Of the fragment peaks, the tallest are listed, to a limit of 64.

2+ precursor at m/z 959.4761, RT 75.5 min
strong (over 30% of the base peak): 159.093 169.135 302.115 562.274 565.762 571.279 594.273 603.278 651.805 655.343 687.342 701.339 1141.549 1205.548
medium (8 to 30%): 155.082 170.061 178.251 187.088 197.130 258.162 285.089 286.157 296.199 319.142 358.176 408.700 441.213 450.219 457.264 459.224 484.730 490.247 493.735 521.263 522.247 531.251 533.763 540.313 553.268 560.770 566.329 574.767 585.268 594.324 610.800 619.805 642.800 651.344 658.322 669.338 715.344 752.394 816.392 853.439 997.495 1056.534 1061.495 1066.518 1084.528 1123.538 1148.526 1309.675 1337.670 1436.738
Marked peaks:
m/z 319.14: y2 +WN
m/z 521.26: b3 +[+229.1629]-GSM[+15.9949]
m/z 658.32: b4 +H
m/z 715.34: b5 +G
m/z 816.39: b6 +T
m/z 1061.50: b9 +TSG
m/z 531.25: b9++
m/z 1148.53: b10 +S
m/z 574.77: b10++
m/z 1205.55: b11 +G
m/z 603.28: b11++
m/z 651.81: b12++ +P
m/z 701.34: b13++ +V
m/z 302.12: y2-NH3
m/z 457.26: b3-CH4SO
m/z 594.32: b4-CH4SO
m/z 651.34: b5-CH4SO
m/z 752.39: b6-CH4SO
m/z 853.44: b7-CH4SO
m/z 493.74: b8-H2O++
m/z 997.50: b9-CH4SO
m/z 522.25: b9-H2O++
m/z 1084.53: b10-CH4SO
m/z 565.76: b10-H2O++
m/z 1141.55: b11-CH4SO
m/z 594.27: b11-H2O++
m/z 642.80: b12-H2O++
m/z 1337.67: b13-CH4SO
m/z 1436.74: b14-CH4SO
m/z 155.08: internal GP
m/z 169.14: internal PV-CO
m/z 197.13: internal PV
m/z 258.16: internal VW-CO
m/z 286.16: internal VW
m/z 296.20: internal PVV
m/z 159.09: immonium W
Possible peptides:
* [+229.1629]-GSM[+15.9949]HGTTSGSGPVVVWN, probability 98%
Mods: a TMT 6/10/11-plex tag on the N-terminus and oxidation on M3; Elemental formula: C79[13C]4H129N22[15N]O27S; Calculated monoisotopic mass: 1916.9254 Da; Precursor error: +6.4 ppm; Peptide ends: one end was not made by the enzyme

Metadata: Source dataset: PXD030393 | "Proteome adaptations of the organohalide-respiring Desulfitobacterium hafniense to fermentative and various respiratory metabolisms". The specimen is from Desulfitobacterium hafniense DCB-2. Recorded for this sample: strain: DCB-2; material: cells; extract: OFF-Gel peptide fraction; fraction: 09. Proteins were digested with trypsin. These are HCD spectra acquired on Orbitrap Fusion Lumos.